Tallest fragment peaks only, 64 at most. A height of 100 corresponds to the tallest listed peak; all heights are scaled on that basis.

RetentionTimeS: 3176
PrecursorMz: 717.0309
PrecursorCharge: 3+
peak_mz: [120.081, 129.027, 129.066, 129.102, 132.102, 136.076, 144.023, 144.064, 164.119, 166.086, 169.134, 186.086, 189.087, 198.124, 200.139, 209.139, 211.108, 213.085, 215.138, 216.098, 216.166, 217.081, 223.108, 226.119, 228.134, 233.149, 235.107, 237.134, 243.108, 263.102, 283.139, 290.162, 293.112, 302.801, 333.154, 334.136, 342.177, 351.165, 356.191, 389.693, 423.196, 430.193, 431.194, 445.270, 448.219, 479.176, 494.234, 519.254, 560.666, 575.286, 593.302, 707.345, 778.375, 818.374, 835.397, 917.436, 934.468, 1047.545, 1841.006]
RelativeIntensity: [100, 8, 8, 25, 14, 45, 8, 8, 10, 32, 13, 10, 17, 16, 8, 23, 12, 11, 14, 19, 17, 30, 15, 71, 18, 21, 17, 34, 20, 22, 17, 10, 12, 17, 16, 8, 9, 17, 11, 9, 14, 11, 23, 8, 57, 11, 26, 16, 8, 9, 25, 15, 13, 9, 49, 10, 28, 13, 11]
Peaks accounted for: 120.08 Imm-F; 129.07 internal AG; 166.09 y1; 186.09 internal NA; 198.12 internal PQ-CO; 200.14 internal QV-CO; 209.14 a2; 223.11 y2; 226.12 internal PQ; 228.13 internal QV; 237.13 b2; 243.11 internal NQ; 283.14 internal PQG; 290.16 b3-H2O; 333.15 y3-H2O; 334.14 y3-NH3; 342.18 internal NQV; 351.17 y3; 356.19 internal AVNA; 389.69 b8 2+; 423.20 b4; 431.19 y4-NH3; 448.22 y4; 494.23 b5; 519.25 y5; 575.29 b6-H2O; 593.30 b6; 707.35 b7; 778.38 b8; 818.37 b9-NH3; 835.40 b9; 917.44 b10-NH3; 934.47 b10; 1047.55 b11
Ranked matches:
#1 HVADAVNAGVLGNANQVAPQGF [confident, 99%]
Formula: C93H145N29O30; Precursor mass error: -0.2 ppm; Share of listed intensity explained: 66%; Bond coverage: 14 of 21; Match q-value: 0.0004; Precursor neutral mass: 2148.071 Da; Termini: one end was not made by the enzyme

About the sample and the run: Conditions of this sample: material: conidial surface peptides (trypsin shaving); medium: potato dextrose agar. Protein cleavage by trypsin. Spectra were acquired on Q Exactive HF.